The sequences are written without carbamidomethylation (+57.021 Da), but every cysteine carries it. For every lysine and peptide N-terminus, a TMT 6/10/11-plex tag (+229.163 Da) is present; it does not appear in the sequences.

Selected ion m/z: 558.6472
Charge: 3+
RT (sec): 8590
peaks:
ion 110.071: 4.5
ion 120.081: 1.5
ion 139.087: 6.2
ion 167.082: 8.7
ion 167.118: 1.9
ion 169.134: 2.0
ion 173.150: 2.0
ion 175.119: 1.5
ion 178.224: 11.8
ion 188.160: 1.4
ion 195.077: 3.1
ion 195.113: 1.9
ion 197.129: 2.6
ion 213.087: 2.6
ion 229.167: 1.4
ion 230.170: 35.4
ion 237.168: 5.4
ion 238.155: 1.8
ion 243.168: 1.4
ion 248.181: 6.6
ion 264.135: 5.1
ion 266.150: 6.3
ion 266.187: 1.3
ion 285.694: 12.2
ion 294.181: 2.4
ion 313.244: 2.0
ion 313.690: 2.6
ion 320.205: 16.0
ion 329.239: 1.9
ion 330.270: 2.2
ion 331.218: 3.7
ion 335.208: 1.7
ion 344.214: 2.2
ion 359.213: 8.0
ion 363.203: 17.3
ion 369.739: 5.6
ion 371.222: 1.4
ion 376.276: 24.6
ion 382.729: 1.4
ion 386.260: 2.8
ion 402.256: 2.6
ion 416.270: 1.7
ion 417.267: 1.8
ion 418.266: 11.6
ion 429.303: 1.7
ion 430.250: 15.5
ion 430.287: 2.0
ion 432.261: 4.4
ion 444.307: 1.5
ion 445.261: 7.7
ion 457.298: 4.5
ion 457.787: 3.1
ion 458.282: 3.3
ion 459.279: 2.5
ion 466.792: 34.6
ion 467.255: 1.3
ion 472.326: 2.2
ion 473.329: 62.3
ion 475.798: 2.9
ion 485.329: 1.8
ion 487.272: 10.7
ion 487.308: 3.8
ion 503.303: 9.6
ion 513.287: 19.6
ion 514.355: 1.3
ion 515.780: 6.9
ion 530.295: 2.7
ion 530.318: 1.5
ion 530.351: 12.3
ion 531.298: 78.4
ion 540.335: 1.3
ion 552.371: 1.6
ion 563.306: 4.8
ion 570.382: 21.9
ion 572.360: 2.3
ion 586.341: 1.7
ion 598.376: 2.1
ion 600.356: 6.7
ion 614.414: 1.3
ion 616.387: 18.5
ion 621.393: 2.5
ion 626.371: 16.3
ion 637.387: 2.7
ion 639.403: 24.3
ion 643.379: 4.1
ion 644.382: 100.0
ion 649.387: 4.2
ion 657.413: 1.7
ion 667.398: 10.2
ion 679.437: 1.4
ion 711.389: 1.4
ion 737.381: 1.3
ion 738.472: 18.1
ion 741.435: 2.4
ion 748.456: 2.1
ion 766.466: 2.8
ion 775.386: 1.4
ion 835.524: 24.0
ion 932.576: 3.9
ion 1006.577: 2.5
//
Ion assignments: 644.382: b4 | 531.298: b3 | 473.329: y2 | 230.170: cleaved tag | 466.792: y7-H3PO4++ | 376.276: y1 | 639.403: y4-H3PO4 | 835.524: y6-H3PO4 | 570.382: y3 | 513.287: b3-H2O | 616.387: a4 | 738.472: y5-H3PO4 | 626.371: b4-H2O | 320.205: y4-H3PO4++ | 430.250: b2 | 285.694: y3++ | 418.266: y6-H3PO4++ | 503.303: a3 | 359.213: b1 | 515.780: y7++ | 369.739: y5-H3PO4++ | 237.168: y2++ | 932.576: y7-H3PO4 | 331.218: a1 | 402.256: a2 | 197.129: int(PV) | 1006.577: b8-H3PO4 | 294.181: int(PPV) | 741.435: b5 | 169.134: int(PV-CO) | 167.118: int(PP-CO) | 195.113: int(PP) | 552.371: y3-H2O | 737.381: y4 | 467.255: y6++
Proposed sequence: EATLPPVS[+79.9663]PPK
Chance of being right: 0.99
Modifications: phosphorylation on S8 | Elemental formula: C68[13C]8H127N14[15N]2O23P | Calculated mass: 1672.9207 Da | Precursor mass error: -0.5 ppm | Explained intensity: 72% | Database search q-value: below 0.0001 | Protein match: Eukaryotic translation initiation factor 4 gamma 1 (Eif4g1, Q6NZJ6) | Organism: Mus musculus | Observed mass: 1672.920 Da

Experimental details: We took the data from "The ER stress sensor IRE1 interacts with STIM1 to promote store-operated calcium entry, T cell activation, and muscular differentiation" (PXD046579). The origin of the sample is Mus musculus. Phosphoproteomic comparison of IRE1 knockout mouse embryonic fibroblasts with knockout cells re-expressing HA-tagged IRE1, grown in 25 mM glucose medium. Biological replicates of both genotypes were TMT-labelled, pooled and analysed in a single multiplexed run after phosphopeptide enrichment. Sample details: strain: mouse embryonic fibroblasts; material: cells; medium: 25 mM glucose medium; extract: Fe-NTA phosphopeptide enrichment; mixed genotypes: IRE1 knockout and IRE1 knockout with IRE1-HA re-expression. The proteins had been digested by trypsin. Spectra from Orbitrap Fusion Lumos, fragmentation method HCD.